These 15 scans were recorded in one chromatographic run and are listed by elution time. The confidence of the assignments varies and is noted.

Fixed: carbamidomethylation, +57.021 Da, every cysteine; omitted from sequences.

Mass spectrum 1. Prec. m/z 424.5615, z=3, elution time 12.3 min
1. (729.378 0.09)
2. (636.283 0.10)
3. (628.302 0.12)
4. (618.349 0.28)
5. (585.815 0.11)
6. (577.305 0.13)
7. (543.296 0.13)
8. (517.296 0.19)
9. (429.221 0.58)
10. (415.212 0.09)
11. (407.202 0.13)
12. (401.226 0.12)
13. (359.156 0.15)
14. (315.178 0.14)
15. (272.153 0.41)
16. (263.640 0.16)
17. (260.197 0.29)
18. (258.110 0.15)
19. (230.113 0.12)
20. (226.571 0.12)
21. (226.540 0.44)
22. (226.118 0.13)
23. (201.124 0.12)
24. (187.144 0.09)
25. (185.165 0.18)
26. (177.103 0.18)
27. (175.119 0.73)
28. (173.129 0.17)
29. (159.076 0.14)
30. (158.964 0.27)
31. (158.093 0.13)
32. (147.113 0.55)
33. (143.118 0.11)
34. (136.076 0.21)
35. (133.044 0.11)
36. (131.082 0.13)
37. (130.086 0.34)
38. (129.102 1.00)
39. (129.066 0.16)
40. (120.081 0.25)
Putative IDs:
#1 TGRNPQTGAEIK, 0.99
Formula: C52H90N18O19 | Calculated monoisotopic mass: 1270.6630 Da | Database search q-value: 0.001 | Observed mass: 1270.663 Da
Ions assigned: {"147.11": "y1 +K", "260.20": "y2 +I", "517.30": "y5 +GAE", "618.35": "y6 +T", "585.82": "y11 2+", "159.08": "b2 +TG", "315.18": "b3 +R", "158.09": "b3 2+", "429.22": "b4 +N", "263.64": "b5 2+ +P", "129.10": "y1-H2O", "130.09": "y1-NH3", "729.38": "y7-NH3", "577.31": "y11-NH3 2+", "131.08": "a2", "401.23": "a4", "230.11": "TGA internal", "258.11": "GAE internal", "359.16": "TGAE internal"}

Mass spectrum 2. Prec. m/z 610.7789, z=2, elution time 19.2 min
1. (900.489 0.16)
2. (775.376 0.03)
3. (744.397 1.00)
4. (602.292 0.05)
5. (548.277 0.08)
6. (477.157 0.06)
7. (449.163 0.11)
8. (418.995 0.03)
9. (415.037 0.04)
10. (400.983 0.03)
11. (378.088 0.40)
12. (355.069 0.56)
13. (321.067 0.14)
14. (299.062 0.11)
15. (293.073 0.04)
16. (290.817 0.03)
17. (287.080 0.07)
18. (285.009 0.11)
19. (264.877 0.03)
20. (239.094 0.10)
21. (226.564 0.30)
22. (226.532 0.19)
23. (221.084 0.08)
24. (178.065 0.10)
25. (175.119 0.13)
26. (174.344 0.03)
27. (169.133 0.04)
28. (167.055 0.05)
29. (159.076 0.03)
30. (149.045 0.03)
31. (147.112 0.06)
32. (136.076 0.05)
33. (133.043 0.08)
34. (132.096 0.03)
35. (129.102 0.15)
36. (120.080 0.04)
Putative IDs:
#1 CCGVPVASGGTR, 0.90
Formula: C47H81N17O17S2 | Calculated monoisotopic mass: 1219.5438 Da | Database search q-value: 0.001 | Observed mass: 1219.543 Da
Ions assigned: {"175.12": "y1 +R", "548.28": "y6", "744.40": "y8 +PV", "900.49": "y10 +GV", "321.07": "b2 +CC", "378.09": "b3 +G", "477.16": "b4 +V", "133.04": "a1", "293.07": "a2", "449.16": "a4", "159.08": "AS internal"}

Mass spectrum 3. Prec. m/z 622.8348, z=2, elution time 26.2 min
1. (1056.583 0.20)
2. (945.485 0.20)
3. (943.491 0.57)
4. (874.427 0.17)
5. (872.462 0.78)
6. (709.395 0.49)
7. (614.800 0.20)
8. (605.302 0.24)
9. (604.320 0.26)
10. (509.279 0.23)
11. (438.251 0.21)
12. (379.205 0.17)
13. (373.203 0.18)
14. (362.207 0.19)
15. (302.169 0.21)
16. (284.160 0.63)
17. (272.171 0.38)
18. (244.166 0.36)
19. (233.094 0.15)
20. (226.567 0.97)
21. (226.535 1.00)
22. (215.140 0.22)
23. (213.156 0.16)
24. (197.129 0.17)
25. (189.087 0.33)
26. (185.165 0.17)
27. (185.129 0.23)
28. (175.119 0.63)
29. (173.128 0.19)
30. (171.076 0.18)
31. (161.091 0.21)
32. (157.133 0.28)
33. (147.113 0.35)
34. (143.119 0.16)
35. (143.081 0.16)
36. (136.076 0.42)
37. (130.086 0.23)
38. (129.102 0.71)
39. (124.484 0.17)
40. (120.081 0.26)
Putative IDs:
#1 STLAYSIAGHPK, 0.50
#2 STLAYSLAGHPK, 0.50
Observed mass: 1243.655 Da
Ions assigned for the first candidate: {"147.11": "y1 +K", "244.17": "y2 +P", "438.25": "y4 +GH", "509.28": "y5 +A", "709.40": "y7 +SI", "872.46": "y8 +Y", "943.49": "y9 +A", "1056.58": "y10 +L", "189.09": "b2 +ST", "302.17": "b3 +L", "373.20": "b4 +A", "129.10": "y1-H2O", "130.09": "y1-NH3", "171.08": "b2-H2O", "284.16": "b3-H2O", "605.30": "b6-H2O", "161.09": "a2", "157.13": "LA-CO internal", "185.13": "LA internal", "197.13": "TL-H2O internal", "215.14": "TL internal", "379.21": "IAGH internal", "136.08": "imm(Y)"}

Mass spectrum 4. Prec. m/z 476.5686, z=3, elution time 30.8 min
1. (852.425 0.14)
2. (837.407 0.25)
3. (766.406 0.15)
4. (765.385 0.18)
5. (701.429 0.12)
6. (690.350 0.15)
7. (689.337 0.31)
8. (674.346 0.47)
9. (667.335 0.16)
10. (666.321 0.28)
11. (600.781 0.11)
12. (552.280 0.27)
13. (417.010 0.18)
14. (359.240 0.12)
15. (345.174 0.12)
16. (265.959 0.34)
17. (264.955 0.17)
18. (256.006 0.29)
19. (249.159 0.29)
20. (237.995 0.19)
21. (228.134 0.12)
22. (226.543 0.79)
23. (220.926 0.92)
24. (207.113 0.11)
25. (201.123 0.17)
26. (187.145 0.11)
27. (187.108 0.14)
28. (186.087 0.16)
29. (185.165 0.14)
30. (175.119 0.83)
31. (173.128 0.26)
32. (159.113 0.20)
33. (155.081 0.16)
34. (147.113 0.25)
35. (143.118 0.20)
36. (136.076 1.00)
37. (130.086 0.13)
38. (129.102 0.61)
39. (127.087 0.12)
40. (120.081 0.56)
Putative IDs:
#1 VQGPEDIHYVDR, 0.90
Formula: C62H94N18O21 | Calculated monoisotopic mass: 1426.6841 Da | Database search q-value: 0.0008 | Observed mass: 1426.684 Da
Ions assigned: {"175.12": "y1 +R", "552.28": "y4 +YVD", "689.34": "y5 +H", "345.17": "y5 2+", "600.78": "y10 2+", "228.13": "b2 +VQ", "136.08": "imm(Y)"}

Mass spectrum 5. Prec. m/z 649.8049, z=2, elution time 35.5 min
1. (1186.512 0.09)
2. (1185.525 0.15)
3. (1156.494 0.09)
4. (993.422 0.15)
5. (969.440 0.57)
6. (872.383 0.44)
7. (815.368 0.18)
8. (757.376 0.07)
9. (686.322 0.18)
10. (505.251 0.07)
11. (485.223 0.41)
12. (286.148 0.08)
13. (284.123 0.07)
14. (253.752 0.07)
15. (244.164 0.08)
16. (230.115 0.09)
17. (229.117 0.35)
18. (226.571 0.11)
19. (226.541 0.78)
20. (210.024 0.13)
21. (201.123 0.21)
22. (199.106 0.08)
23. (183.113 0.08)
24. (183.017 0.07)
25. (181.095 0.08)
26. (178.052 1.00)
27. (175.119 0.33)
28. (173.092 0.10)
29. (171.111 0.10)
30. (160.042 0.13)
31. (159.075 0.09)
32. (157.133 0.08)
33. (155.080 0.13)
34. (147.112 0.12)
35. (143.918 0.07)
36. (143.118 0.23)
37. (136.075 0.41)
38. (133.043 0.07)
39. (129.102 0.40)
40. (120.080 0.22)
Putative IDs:
#1 IDTPGEANYYR, 0.99
Formula: C57H83N15O20 | Calculated monoisotopic mass: 1297.5939 Da | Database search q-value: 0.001 | Observed mass: 1297.595 Da
Ions assigned: {"175.12": "y1 +R", "686.32": "y5", "815.37": "y6 +E", "872.38": "y7 +G", "969.44": "y8 +P", "485.22": "y8 2+", "1185.53": "y10 +DT", "229.12": "b2 +ID", "201.12": "a2", "284.12": "PGE internal", "136.08": "imm(Y)"}

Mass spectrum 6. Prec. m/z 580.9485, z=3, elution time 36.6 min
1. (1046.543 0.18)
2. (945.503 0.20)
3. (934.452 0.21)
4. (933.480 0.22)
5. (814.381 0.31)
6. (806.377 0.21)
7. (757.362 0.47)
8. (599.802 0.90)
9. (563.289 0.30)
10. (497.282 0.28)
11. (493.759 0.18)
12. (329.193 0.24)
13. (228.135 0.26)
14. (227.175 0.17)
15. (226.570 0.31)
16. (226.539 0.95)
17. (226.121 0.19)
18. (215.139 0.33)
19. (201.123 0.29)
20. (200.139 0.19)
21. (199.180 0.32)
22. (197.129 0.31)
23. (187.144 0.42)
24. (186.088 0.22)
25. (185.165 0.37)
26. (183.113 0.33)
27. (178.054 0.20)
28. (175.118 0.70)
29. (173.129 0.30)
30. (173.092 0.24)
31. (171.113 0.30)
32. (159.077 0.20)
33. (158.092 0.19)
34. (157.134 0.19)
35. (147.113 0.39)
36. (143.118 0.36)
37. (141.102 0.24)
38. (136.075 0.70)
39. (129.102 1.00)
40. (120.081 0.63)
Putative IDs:
#1 LNAEDPDRDFAPAPGR, 0.90
Formula: C74H113N23O26 | Calculated monoisotopic mass: 1739.8227 Da | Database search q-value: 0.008 | Observed mass: 1739.824 Da
Ions assigned: {"175.12": "y1 +R", "329.19": "y3 +PG", "497.28": "y5 +PA", "493.76": "y9 2+", "599.80": "y11 2+ +PD", "757.36": "y14 2+ +AED", "814.38": "y15 2+ +N", "228.14": "b2 +LN", "158.09": "y1-NH3", "200.14": "a2", "226.12": "APG internal", "120.08": "imm(F)"}

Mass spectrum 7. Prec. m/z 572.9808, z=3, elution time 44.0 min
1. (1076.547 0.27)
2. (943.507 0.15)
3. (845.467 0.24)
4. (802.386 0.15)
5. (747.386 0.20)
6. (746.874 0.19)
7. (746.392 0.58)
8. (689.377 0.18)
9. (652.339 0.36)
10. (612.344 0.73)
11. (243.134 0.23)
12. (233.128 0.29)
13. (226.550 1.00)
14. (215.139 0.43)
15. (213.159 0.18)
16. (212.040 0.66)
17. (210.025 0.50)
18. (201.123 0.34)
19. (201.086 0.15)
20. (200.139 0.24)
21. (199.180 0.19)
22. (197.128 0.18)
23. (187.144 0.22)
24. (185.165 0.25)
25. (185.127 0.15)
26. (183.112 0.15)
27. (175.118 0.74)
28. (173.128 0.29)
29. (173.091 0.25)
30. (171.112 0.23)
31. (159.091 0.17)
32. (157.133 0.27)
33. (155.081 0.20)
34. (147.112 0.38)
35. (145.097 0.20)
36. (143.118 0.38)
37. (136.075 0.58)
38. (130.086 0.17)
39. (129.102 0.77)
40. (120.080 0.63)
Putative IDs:
#1 VRDLQPYVGQTLEAK, 0.90
Formula: C76H125N21O24 | Calculated monoisotopic mass: 1715.9206 Da | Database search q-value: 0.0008 | Observed mass: 1715.921 Da
Ions assigned: {"147.11": "y1 +K", "689.38": "y6", "746.39": "y7 +G", "845.47": "y8 +V", "612.34": "b5", "129.10": "y1-H2O", "130.09": "y1-NH3", "200.14": "y2-H2O", "201.12": "y2-NH3", "120.08": "b2-NH3 2+", "136.08": "imm(Y)"}

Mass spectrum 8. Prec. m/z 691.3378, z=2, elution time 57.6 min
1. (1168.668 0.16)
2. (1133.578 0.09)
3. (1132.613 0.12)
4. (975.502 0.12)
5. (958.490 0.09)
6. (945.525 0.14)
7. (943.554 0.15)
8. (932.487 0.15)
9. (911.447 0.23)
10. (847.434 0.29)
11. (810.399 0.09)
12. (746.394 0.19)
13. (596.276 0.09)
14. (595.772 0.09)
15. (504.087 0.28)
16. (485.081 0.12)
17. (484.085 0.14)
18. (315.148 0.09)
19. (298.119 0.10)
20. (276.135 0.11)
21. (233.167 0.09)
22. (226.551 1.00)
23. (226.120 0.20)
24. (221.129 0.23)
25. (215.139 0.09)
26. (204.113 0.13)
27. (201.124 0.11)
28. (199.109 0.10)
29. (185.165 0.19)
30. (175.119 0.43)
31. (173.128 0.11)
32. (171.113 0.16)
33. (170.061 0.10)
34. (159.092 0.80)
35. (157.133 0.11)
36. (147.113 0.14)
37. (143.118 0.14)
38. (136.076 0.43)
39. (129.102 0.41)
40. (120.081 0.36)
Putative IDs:
#1 GVWQTGNAVFM[+15.9949]R, 0.90
Formula: C61H92N18O17S | Calculated monoisotopic mass: 1380.6609 Da | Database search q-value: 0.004 | Observed mass: 1380.661 Da
Ions assigned: {"175.12": "y1 +R", "810.40": "y7", "911.45": "y8 +T", "746.39": "y7-CH4SO", "975.50": "y9-CH4SO", "129.10": "a2", "120.08": "imm(F)", "159.09": "imm(W)"}

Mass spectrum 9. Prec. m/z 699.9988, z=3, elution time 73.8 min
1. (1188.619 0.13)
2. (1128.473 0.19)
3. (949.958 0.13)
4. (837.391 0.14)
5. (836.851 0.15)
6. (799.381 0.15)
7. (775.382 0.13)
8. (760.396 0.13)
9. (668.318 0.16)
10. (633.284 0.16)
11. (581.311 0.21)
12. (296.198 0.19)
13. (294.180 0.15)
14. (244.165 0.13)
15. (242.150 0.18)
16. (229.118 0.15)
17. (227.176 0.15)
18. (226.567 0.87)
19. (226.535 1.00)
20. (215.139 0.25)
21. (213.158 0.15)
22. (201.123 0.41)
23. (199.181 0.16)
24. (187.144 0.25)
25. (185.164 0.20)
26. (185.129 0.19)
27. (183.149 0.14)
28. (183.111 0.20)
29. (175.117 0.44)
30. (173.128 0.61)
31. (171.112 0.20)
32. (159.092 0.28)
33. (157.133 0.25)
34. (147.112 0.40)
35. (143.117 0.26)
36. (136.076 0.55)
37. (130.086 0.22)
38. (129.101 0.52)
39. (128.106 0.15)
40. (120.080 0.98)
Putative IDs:
#1 VTLLDGAYHDVDSSEMAFK, 0.90
Formula: C92H140N22O32S | Calculated monoisotopic mass: 2096.9725 Da | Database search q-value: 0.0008 | Observed mass: 2096.975 Da
Ions assigned: {"147.11": "y1 +K", "294.18": "y2 +F", "183.11": "y3 2+ +A", "799.38": "y7", "1128.47": "y10 +DVD", "633.28": "y11 2+ +H", "201.12": "b2 +VT", "129.10": "y1-H2O", "130.09": "y1-NH3", "296.20": "b3-H2O", "173.13": "a2", "120.08": "imm(F)", "136.08": "imm(Y)"}

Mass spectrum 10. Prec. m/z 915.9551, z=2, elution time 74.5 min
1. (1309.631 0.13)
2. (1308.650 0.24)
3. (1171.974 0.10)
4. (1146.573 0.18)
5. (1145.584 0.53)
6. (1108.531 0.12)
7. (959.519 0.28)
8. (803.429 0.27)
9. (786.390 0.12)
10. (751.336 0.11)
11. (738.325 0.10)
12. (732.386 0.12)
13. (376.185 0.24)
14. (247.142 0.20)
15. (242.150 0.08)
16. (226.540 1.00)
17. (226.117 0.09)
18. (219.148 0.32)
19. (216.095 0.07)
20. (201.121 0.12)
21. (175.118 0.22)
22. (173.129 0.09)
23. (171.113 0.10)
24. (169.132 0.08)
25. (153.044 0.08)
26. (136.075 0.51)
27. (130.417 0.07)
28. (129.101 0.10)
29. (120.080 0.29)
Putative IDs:
#1 FVEFYGEGVAATSLANR, 0.99
Formula: C83H123N21O26 | Calculated monoisotopic mass: 1829.8948 Da | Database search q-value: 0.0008 | Observed mass: 1829.896 Da
Ions assigned: {"175.12": "y1 +R", "803.43": "y8", "959.52": "y10 +GV", "1145.58": "y12 +GE", "1308.65": "y13 +Y", "247.14": "b2 +FV", "376.19": "b3 +E", "219.15": "a2", "171.11": "VA internal", "173.13": "SL-CO internal", "201.12": "SL internal", "242.15": "VAA internal", "120.08": "imm(F)", "136.08": "imm(Y)"}

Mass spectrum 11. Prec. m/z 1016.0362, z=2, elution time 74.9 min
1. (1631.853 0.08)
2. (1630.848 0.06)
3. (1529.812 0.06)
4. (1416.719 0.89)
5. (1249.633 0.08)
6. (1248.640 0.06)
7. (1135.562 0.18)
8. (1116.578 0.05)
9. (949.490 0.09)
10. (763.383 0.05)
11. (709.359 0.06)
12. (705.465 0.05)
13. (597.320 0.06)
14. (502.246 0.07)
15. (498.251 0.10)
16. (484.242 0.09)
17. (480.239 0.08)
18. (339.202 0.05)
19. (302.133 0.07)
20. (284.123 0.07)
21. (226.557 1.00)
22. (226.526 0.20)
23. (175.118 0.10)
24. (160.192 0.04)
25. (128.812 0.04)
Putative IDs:
#1 ATEVTLPALGESVTEGTVTR, 0.90
Formula: C86H147N23O33 | Calculated monoisotopic mass: 2030.0532 Da | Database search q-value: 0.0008 | Observed mass: 2030.058 Da
Ions assigned: {"175.12": "y1 +R", "763.38": "y7", "949.49": "y9 +SV", "1135.56": "y11 +GE", "1248.64": "y12 +L", "1416.72": "y14 +PA", "1529.81": "y15 +L", "1630.85": "y16 +T", "302.13": "b3 +ATE", "502.25": "b5 +VT", "284.12": "b3-H2O", "484.24": "b5-H2O", "597.32": "b6-H2O", "339.20": "PALG internal", "1249.63": "y12 iso1", "1631.85": "y16 iso1"}

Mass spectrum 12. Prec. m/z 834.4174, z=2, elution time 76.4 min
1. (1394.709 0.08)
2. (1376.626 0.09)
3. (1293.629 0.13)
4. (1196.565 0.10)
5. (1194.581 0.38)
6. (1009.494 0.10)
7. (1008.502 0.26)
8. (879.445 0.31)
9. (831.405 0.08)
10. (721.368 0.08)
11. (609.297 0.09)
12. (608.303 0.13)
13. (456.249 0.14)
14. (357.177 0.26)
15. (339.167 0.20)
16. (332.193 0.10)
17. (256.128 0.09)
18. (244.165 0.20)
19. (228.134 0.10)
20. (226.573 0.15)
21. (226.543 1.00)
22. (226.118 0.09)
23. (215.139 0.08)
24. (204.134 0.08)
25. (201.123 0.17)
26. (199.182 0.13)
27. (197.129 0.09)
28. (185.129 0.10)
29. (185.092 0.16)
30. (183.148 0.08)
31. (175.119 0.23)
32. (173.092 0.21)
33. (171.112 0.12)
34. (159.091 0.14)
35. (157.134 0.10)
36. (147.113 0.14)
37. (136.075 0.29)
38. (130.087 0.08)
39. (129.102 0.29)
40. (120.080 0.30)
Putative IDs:
#1 TATTVWEGTLFEGAGK, 0.99
Formula: C75H114N18O25 | Calculated monoisotopic mass: 1666.8203 Da | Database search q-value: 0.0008 | Observed mass: 1666.820 Da
Ions assigned: {"147.11": "y1 +K", "204.13": "y2 +G", "332.19": "y4 +GA", "608.30": "y6 +FE", "879.45": "y9 +GTL", "1008.50": "y10 +E", "1194.58": "y11 +W", "1293.63": "y12 +V", "1394.71": "y13 +T", "173.09": "b2 +TA", "129.10": "y1-H2O", "130.09": "y1-NH3", "256.13": "b3-H2O", "357.18": "b4-H2O", "456.25": "b5-H2O", "197.13": "TL-H2O internal", "201.12": "TV internal", "215.14": "TL internal", "120.08": "imm(F)", "159.09": "imm(W)"}

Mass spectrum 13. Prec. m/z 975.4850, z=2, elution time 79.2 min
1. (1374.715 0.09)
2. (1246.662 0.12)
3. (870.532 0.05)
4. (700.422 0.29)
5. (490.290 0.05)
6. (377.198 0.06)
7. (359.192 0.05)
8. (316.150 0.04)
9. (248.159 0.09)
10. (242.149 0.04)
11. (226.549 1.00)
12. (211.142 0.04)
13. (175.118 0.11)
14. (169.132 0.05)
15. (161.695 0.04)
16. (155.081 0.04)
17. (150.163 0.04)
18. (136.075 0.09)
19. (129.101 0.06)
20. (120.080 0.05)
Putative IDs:
#1 LSDEMGAGSMTGLPIIETK, 0.90
Formula: C82H140N20O30S2 | Calculated monoisotopic mass: 1948.9486 Da | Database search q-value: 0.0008 | Observed mass: 1948.955 Da
Ions assigned: {"248.16": "y2 +TK", "377.20": "y3 +E", "490.29": "y4 +I", "700.42": "y6 +PI", "870.53": "y8 +GL", "1246.66": "y12", "1374.72": "y14 +GA", "316.15": "b3 +LSD", "129.10": "y1-H2O", "359.19": "y3-H2O"}

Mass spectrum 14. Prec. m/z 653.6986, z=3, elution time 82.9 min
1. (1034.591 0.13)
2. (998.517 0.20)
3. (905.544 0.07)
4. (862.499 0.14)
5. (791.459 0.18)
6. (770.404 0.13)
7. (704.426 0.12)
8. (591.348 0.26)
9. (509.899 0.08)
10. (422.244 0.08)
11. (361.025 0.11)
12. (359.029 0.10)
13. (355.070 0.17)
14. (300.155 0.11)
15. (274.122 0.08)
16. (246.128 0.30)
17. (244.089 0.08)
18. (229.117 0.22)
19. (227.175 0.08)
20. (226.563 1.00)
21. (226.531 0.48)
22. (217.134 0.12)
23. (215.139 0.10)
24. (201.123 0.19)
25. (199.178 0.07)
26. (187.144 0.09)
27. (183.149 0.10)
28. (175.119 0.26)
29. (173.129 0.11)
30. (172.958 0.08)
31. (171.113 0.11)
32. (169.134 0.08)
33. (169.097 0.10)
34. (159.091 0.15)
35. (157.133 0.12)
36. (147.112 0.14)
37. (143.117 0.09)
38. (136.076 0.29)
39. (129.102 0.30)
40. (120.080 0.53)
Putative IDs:
#1 LDAVKGEGLDVASLPFSLK, 0.99
Formula: C89H147N21O28 | Calculated monoisotopic mass: 1958.0724 Da | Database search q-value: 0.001 | Observed mass: 1958.074 Da
Ions assigned: {"147.11": "y1 +K", "591.35": "y5", "704.43": "y6 +L", "791.46": "y7 +S", "862.50": "y8 +A", "229.12": "b2 +LD", "300.16": "b3 +A", "770.40": "b8", "998.52": "b10 +LD", "129.10": "y1-H2O", "201.12": "a2", "244.09": "GEG internal", "120.08": "imm(F)"}

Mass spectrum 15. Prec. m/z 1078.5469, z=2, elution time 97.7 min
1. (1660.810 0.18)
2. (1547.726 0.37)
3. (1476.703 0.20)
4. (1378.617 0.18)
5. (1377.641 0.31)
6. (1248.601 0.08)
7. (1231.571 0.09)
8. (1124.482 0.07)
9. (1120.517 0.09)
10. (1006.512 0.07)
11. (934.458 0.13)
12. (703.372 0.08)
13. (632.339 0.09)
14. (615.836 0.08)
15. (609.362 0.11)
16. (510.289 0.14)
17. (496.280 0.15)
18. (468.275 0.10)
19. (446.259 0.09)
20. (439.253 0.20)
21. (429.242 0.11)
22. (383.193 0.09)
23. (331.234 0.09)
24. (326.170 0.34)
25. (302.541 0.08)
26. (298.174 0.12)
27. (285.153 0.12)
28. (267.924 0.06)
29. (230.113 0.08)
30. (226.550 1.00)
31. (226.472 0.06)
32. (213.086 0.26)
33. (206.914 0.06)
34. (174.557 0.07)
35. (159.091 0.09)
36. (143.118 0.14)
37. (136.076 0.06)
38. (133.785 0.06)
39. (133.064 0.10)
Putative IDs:
#1 GIPDIIAVEQDASGSAWDLAK, 0.99
Formula: C95H150N24O33 | Calculated monoisotopic mass: 2155.0797 Da | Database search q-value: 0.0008 | Observed mass: 2155.079 Da
Ions assigned: {"331.23": "y3 +LAK", "446.26": "y4 +D", "632.34": "y5 +W", "703.37": "y6 +A", "934.46": "y9 +SGS", "1120.52": "y11 +DA", "1248.60": "y12 +Q", "1377.64": "y13 +E", "1476.70": "y14 +V", "1547.73": "y15 +A", "1660.81": "y16 +I", "383.19": "b4", "496.28": "b5 +I", "609.36": "b6 +I", "429.24": "y4-NH3", "1231.57": "y12-NH3", "143.12": "a2", "213.09": "PD internal", "326.17": "IPD internal", "439.25": "IPDI internal", "510.29": "PDIIA internal", "159.09": "imm(W)"}

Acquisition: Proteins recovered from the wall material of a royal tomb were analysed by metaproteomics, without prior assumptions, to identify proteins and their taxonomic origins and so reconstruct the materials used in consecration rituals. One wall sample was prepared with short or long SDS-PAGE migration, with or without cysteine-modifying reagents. The digest was prepared with trypsin. Recorded on Orbitrap Exploris 480.